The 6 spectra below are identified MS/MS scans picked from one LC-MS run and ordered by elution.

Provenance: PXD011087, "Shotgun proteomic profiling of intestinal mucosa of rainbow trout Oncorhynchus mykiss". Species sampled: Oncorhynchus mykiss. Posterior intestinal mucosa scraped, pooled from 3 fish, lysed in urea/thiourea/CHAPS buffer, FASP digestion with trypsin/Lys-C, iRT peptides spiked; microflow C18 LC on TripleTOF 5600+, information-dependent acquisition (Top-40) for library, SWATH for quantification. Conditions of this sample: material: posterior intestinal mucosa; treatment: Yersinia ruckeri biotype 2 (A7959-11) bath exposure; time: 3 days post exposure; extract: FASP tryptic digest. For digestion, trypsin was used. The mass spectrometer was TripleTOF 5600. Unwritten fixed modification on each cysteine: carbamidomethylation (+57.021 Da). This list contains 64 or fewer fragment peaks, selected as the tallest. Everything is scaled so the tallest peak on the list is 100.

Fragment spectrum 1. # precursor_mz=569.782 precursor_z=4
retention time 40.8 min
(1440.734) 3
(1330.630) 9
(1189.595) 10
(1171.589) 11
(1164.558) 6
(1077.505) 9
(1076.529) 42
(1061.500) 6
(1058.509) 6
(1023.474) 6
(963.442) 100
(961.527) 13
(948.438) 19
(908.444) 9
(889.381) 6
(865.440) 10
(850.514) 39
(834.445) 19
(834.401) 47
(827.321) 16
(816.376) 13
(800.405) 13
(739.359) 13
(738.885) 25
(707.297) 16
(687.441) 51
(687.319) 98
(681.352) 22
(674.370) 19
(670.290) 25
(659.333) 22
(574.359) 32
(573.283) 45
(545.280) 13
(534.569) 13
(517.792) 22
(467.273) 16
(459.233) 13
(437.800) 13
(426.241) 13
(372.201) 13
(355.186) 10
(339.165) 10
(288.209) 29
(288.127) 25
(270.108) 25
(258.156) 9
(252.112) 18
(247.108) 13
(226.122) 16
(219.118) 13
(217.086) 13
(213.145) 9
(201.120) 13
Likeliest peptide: RTNSNNIDTALIEGESREEK
Confidence in the match: 99%
Lower-ranked matches: n/a
Order not shown by the fragments: R1-T2, T9-L11, G14-K20
Matched peaks: y7 at 834.401 | y8 at 963.442 | y9 at 1076.529 | y12²⁺ at 681.352 | b2 at 258.156 | b3 at 372.201 | b4 at 459.233 | b5 at 573.283 | b6 at 687.319 | b7 at 800.405 | y9-H2O at 1058.509 | b6-NH3 at 670.290 | a5 at 545.280

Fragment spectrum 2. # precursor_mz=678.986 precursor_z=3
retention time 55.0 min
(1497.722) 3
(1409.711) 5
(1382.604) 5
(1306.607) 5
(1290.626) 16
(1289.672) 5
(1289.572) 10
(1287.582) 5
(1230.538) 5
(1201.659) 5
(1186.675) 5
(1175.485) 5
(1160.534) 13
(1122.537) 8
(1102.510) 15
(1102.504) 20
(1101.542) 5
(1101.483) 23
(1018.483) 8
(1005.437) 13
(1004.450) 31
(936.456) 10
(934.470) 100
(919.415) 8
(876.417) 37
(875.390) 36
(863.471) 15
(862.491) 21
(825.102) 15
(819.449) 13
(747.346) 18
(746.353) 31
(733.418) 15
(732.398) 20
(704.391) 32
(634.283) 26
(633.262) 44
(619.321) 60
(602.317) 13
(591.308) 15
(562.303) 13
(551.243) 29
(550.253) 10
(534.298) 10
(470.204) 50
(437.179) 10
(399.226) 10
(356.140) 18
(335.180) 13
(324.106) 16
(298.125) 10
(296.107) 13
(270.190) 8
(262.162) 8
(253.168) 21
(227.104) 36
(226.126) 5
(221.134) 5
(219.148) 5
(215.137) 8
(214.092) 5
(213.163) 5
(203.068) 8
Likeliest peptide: LREYGISDPEEIYCYK
Confidence in the match: 99%
Lower-ranked matches: n/a
Order not shown by the fragments: L1-R2, E3-Y4, C14-K16
Matched peaks: y3 at 470.204 | y4 at 633.262 | y5 at 746.353 | y6 at 875.390 | y7 at 1004.450 | y8 at 1101.483 | y8²⁺ at 551.243 | b2 at 270.190 | b4 at 562.303 | b5 at 619.321 | b6 at 732.398 | b7 at 819.449 | b8 at 934.470 | b2-NH3 at 253.168 | a4 at 534.298

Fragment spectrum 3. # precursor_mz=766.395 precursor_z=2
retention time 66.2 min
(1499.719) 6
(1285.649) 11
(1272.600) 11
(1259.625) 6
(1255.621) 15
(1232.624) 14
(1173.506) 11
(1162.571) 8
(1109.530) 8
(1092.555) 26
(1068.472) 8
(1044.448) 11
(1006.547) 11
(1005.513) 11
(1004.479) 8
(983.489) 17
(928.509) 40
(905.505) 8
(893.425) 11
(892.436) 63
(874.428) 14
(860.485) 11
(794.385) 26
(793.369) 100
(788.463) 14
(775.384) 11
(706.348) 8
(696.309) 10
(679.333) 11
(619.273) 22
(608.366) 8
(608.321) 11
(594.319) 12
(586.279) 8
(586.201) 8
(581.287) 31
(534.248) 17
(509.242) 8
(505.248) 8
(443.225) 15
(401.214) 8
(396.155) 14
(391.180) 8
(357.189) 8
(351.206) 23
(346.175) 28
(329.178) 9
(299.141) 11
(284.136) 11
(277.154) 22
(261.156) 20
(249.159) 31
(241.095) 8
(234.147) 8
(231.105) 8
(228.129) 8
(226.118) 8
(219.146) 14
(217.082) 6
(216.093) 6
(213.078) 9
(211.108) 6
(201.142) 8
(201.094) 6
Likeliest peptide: LYYSLVPDTEGFK
Confidence in the match: 90%
Lower-ranked matches: n/a
Order not shown by the fragments: L1-Y2, T9-E10, G11-K13
Matched peaks: y3 at 351.206 | y5 at 581.287 | y6 at 696.309 | y7 at 793.369 | y8 at 892.436 | y9 at 1005.513 | y10 at 1092.555 | y11 at 1255.621 | b2 at 277.154 | y8-H2O at 874.428 | b4-H2O at 509.242 | a2 at 249.159

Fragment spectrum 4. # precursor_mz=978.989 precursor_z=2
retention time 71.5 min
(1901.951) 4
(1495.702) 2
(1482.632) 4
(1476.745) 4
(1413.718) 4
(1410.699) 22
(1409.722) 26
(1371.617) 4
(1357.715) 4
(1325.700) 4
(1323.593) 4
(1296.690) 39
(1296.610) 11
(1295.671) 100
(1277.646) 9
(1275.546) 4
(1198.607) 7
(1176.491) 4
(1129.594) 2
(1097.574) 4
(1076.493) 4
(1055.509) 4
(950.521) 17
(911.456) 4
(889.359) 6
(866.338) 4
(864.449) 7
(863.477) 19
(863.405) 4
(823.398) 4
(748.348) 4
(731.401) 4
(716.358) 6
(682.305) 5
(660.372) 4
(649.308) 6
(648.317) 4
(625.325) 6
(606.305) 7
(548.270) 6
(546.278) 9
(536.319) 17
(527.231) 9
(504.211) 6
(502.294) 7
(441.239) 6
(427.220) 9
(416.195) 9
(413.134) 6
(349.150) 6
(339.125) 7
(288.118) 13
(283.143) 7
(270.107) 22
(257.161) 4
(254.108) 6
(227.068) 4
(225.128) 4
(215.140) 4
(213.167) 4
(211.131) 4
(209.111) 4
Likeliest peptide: DTAFLNPTFSPTEVYVR
Confidence in the match: 90%
Lower-ranked matches: n/a
Order not shown by the fragments: D1-A3, F4-L5, F9-S10, P11-E13, V14-R17
Matched peaks: y4 at 536.319 | y7 at 863.477 | y9 at 1097.574 | y10 at 1198.607 | y11 at 1295.671 | y12 at 1409.722 | b3 at 288.118 | b5 at 548.270 | y2-NH3 at 257.161 | y11-H2O at 1277.646 | b3-H2O at 270.107 | b10-H2O at 1076.493 | int. PTEV at 427.220

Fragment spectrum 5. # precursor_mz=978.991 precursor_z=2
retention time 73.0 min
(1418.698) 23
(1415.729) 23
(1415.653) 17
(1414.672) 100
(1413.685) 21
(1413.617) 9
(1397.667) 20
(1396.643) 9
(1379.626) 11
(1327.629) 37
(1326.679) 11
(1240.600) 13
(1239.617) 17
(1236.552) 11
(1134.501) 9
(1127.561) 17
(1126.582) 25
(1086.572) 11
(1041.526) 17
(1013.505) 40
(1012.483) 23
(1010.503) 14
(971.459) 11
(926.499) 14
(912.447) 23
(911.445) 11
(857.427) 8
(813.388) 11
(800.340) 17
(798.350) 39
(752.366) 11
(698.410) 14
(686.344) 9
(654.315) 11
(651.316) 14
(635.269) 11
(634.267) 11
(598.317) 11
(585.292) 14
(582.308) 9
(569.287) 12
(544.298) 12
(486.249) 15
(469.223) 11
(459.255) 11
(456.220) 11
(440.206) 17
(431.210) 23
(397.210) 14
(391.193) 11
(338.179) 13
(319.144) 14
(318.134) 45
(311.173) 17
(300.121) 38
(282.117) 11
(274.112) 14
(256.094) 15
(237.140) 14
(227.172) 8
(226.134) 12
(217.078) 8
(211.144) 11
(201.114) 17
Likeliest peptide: TTDLLSSNLTIFSMNSGR
Confidence in the match: 90%
Lower-ranked matches: n/a
Order not shown by the fragments: T1-D3, N8-L9, F12-R18
Matched peaks: y7 at 798.350 | y8 at 911.445 | y9 at 1012.483 | y11 at 1239.617 | y13 at 1413.685 | b3 at 318.134 | b4 at 431.210 | b5 at 544.298 | y6-NH3 at 634.267 | y13-NH3 at 1396.643 | b3-H2O at 300.121

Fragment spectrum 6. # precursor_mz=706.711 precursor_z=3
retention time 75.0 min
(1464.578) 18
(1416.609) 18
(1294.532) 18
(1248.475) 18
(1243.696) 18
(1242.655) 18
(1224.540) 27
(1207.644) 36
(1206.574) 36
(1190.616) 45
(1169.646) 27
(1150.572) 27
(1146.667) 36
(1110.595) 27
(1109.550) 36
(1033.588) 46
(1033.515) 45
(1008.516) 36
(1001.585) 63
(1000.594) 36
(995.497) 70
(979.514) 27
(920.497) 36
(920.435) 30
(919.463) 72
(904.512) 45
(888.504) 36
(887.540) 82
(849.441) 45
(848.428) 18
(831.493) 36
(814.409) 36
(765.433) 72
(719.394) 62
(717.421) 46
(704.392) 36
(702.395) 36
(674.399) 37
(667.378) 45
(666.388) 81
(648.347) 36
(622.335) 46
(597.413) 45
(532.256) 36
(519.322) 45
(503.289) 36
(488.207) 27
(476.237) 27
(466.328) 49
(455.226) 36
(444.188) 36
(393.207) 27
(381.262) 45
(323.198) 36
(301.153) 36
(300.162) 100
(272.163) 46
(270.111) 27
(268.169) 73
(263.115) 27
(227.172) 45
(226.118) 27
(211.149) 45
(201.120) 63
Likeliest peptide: PGILLGDVFPNFEAETTIGK
Confidence in the match: 90%
Lower-ranked matches: n/a
Order not shown by the fragments: P1-I3, L4-D7, V8-P10, T16-K20
Matched peaks: y5 at 519.322 | y6 at 648.347 | y7 at 719.394 | y8 at 848.428 | y9 at 995.497 | y10 at 1109.550 | b3 at 268.169 | b7 at 666.388 | y4-NH3²⁺ at 201.120